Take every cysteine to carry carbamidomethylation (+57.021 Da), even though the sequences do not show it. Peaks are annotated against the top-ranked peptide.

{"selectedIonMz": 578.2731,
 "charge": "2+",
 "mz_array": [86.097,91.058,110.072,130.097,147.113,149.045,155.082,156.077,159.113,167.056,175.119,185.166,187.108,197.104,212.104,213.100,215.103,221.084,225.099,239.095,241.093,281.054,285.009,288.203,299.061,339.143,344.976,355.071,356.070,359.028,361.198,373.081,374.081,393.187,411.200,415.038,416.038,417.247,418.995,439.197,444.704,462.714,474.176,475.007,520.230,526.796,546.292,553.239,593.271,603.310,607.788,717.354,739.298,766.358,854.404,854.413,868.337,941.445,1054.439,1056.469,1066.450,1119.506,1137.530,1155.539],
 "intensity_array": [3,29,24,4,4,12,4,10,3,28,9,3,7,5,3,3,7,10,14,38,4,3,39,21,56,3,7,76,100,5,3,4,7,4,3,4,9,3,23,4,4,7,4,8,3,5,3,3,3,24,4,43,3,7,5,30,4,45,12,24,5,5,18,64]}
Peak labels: 175.119 (y1+ +R); 288.203 (y2+ +L); 417.247 (y3+ +E); 546.292 (y4+ +E); 603.310 (y5+ +G); 717.354 (y6+ +N); 854.413 (y7+ +H); 941.445 (y8+ +S); 1056.469 (y9+ +D); 215.103 (b2+ +VD); 439.197 (b4+ +SH); 553.239 (b5+ +N); 739.298 (b7+ +GE); 868.337 (b8+ +E); 462.714 (y8-NH3++); 520.230 (y9-NH3++); 187.108 (a2+); 411.200 (a4+); 1155.539 (parent+); 339.143 (internal-SHN); 86.097 (imm(L/I)); 110.072 (imm(H))
Leading candidate: VDSHNGEELR
Estimated confidence: 99%
Alternatives: nothing close
Chemical formula: C46H74N16O19
Monoisotopic mass: 1154.5316 Da
Precursor mass error: +0.0 ppm
Intensity explained: 36%
Bonds covered: 9 of 9
Neutral mass: 1154.532 Da

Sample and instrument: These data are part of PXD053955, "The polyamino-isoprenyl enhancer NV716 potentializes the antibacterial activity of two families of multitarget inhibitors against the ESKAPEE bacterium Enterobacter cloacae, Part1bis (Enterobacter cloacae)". In terms of species, the sample is from Enterobacter cloacae. Experimental condition: strain: ATCC 23355; material: cell lysate; extract: streptavidin enrichment of click-labelled proteins. Proteolysis: trypsin. Data were collected on Q Exactive Plus. The software merged each recognised isotope cluster into one peak at charge 1.